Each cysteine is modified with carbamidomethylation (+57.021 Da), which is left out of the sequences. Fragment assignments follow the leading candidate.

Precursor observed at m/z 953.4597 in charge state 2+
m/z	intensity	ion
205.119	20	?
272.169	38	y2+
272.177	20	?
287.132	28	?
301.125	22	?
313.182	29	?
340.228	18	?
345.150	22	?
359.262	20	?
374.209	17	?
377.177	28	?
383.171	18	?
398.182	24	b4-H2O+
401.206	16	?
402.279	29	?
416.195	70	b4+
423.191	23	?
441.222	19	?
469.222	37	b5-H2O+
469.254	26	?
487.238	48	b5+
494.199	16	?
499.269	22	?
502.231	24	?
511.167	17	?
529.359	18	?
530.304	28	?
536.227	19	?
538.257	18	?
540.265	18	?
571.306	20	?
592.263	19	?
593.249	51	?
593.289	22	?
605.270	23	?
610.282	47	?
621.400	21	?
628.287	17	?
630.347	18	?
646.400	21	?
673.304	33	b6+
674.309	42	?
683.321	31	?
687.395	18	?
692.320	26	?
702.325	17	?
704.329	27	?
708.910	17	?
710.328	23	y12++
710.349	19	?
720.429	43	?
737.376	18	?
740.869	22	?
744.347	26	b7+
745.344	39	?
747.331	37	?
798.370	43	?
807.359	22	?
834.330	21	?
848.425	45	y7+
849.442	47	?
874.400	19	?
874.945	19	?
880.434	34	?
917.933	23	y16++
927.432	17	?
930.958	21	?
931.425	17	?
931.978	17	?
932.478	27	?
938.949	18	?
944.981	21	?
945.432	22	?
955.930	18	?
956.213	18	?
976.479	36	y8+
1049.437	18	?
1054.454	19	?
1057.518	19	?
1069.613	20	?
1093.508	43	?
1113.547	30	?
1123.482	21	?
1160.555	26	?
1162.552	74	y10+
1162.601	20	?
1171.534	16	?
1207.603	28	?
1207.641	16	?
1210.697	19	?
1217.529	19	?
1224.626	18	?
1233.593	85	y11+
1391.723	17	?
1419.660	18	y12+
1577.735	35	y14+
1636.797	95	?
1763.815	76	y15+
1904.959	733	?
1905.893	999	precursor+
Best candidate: AAWSAWAADQGDFEKPR (99%)
Formula: C86H120N24O26
Precursor mass error: +12.7 ppm
Bonds covered: 10 of 16
Protein: Epidermal growth factor receptor kinase substrate 8 (Eps8, Q08509)
Taxon: Mus musculus
Peptide ends: one end was not made by the enzyme
Order taken from the database: A8-D9, G11-K15, P16-R17

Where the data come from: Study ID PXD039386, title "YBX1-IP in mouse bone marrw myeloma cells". Sample species: Mus musculus. Conditions of this sample: material: bone marrow myeloma cells; treatment: immunoprecipitation with anti-YBX1 antibody; extract: YBX1 immunoprecipitate, in-gel trypsin digest. Digestion protease: trypsin. The fragmentation method was CID, and the measurements were made on Q Exactive HF.